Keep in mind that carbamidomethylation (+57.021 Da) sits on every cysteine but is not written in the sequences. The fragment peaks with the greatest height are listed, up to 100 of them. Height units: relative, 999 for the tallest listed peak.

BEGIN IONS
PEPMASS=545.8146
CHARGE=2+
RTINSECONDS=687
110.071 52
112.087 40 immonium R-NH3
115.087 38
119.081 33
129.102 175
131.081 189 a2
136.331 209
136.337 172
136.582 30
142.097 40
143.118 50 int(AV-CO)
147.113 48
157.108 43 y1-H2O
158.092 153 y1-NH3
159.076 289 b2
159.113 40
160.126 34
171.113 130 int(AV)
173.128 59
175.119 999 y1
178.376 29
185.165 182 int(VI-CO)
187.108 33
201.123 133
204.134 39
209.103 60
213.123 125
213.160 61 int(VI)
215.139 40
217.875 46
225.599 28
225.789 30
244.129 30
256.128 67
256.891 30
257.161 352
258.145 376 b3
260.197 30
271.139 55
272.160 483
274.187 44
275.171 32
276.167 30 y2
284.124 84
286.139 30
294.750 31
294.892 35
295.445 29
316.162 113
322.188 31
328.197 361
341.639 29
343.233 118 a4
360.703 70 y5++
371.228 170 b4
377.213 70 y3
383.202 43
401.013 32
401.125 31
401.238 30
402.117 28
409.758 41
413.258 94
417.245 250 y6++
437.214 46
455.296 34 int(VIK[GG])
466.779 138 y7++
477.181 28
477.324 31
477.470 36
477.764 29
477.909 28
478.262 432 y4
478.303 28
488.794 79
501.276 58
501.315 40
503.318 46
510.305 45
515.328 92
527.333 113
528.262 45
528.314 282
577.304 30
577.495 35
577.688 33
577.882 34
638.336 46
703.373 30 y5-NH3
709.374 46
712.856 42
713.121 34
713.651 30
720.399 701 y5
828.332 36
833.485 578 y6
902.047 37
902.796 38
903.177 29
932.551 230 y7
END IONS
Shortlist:
* SAVIK[GG]TTTR, probability 0.99
Modifications: a diglycine remnant of ubiquitin on K5
Explained intensity: 51%
Backbone bonds with an ion: 7 of 8
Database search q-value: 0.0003
Precursor neutral mass: 1089.615 Da
Order taken from the database: S1-A2

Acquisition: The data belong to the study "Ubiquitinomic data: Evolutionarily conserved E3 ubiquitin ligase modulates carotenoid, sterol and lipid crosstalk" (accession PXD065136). The sample is from Phaffia rhodozyma. Sample conditions: strain: CBS 6938; material: cells; time: 12 h culture; extract: K-ε-GG ubiquitin remnant peptide enrichment. Proteins were cut into peptides with trypsin. MS2 spectra: HCD, acquired on Q Exactive HF-X.